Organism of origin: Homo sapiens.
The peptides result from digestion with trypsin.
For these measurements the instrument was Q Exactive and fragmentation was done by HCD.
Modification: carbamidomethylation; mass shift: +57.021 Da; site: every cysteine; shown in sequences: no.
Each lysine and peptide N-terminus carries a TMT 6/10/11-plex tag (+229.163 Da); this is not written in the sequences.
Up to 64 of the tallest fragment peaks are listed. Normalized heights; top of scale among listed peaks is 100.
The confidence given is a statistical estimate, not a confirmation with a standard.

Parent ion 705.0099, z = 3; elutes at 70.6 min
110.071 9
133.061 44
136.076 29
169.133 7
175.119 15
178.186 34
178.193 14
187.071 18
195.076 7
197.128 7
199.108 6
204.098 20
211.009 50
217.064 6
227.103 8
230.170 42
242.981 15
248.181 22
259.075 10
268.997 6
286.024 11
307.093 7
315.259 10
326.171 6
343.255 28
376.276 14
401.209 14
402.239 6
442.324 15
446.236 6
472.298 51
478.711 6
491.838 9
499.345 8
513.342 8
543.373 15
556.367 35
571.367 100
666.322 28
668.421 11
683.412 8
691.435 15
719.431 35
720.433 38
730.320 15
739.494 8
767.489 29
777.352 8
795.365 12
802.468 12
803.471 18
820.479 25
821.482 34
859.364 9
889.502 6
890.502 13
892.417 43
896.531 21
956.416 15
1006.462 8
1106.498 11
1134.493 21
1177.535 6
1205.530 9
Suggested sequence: LEVPVEM(ox)NPEGYM(ox)TSR
Confidence in the match: firm, 99%
PTMs: oxidation on M7 and oxidation on M13
Elemental formula: C87[13C]4H146N21[15N]O31S2
Theoretical neutral mass: 2112.0070 Da
Error: +0.4 ppm
Taxon: Homo sapiens
Order not fixed by the main ion series: M7-N8, G11-S15
Identified fragments: 136.08 = Imm-Y, 175.12 = y1, 230.17 = intact tag, 315.26 = a1, 326.17 = int(EVP), 343.26 = b1, 446.24 = y4-CH4SO, 472.30 = b2, 478.71 = y8²⁺, 543.37 = a3, 571.37 = b3, 666.32 = y6-CH4SO, 668.42 = b4, 730.32 = y6, 739.49 = a5, 767.49 = b5, 795.37 = y7-CH4SO, 859.36 = y7, 892.42 = y8-CH4SO, 896.53 = b6, 956.42 = y8, 1006.46 = y9-CH4SO